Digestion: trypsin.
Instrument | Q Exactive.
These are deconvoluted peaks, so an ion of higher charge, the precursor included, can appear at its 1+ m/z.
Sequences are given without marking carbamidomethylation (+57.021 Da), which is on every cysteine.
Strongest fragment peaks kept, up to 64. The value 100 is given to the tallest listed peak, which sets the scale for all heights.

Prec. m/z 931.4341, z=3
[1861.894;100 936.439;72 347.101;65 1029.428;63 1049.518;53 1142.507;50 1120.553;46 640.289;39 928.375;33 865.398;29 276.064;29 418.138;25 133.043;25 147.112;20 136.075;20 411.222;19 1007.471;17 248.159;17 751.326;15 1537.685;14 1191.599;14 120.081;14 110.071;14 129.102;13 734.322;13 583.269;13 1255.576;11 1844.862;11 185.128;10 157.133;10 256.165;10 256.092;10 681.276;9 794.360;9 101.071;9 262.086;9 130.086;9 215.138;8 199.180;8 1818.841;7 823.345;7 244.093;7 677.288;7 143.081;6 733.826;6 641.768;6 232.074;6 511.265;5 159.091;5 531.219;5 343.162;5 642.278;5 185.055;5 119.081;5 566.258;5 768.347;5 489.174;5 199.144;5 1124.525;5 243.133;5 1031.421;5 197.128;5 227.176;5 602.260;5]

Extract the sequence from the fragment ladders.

The precursor has m/z 931.4341 and charge 3+, which gives a neutral mass of 2791.280 Da.

y series, C-terminal end first, starting from the mass of water plus a proton (19.018):
y1 147.112: +128.094 = K
y2 248.159: +101.047 = T
y3 411.222: +163.063 = Y
y5 583.269: +172.047 = a gap that could be D + G
y6 640.289: +57.020 = G
y7 768.347: +128.058 = Q
y8 928.375: +160.028 = C(+57.02)
y9 1029.428: +101.053 = T
y10 1142.507: +113.079 = L/I
y11 1255.576: +113.069 = L/I
Subtracting the last y ion from MH+: 1536.71 = an unresolved gap

b ladder (N-terminus first), start = proton (1.007):
b2 243.133: +242.126 = a gap that could be E + L/I, or K + N
b(n) 566.258: +323.125 = a gap that could be H + W
b(n) 681.276: +115.018 = D
b(n) 794.360: +113.084 = L/I
b(n) 865.398: +71.038 = A
b(n) 936.439: +71.041 = A
b(n) 1049.518: +113.079 = L/I
b(n) 1120.553: +71.035 = A
b(n) 1191.599: +71.046 = A
b(n) 1537.685: +346.086 = an unresolved gap

Result: <gap 242.126><gap 323.125>DLAALAA<gap 346.086>LLTCQG<gap 172.047>YTK, incomplete where a mass is shown. Mass does not tell L from I, so L stands for either.

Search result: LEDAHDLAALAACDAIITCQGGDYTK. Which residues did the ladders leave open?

242.126 Da is LE, whose residues add up to 242.127.
323.125 Da is DAH, whose residues add up to 323.123.
346.086 Da is C(cam)DA, whose residues add up to 346.095.
172.047 Da is GD, whose residues add up to 172.048.
Whole peptide: calculated 2791.279 Da, measured 2791.280.

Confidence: 0.99
Fragment ions: 936.439 = b9 | 347.101 = ACD internal | 1029.428 = y9 | 1049.518 = b10 | 1142.507 = y10 | 1120.553 = b11 | 640.289 = y6 | 928.375 = y8 | 865.398 = b8 | 276.064 = CD internal | 418.138 = AACD internal | 133.043 = imm(C(cam)) | 147.112 = y1 | 136.075 = imm(Y) | 411.222 = y3 | 248.159 = y2 | 751.326 = y7-NH3 | 1537.685 = b15 | 1191.599 = b12 | 110.071 = imm(H) | 129.102 = y1-H2O | 583.269 = y5 | 1255.576 = y11 | 185.128 = LA internal | 157.133 = LA-CO internal | 256.165 = LAA internal | 681.276 = b6 | 794.360 = b7 | 101.071 = imm(Q) | 262.086 = TC internal | 130.086 = y1-NH3 | 215.138 = a2 | 199.180 = II-CO internal | 143.081 = AA internal | 733.826 = b14 2+ | 232.074 = AC internal | 566.258 = b5 | 768.347 = y7 | 243.133 = b2 | 227.176 = II internal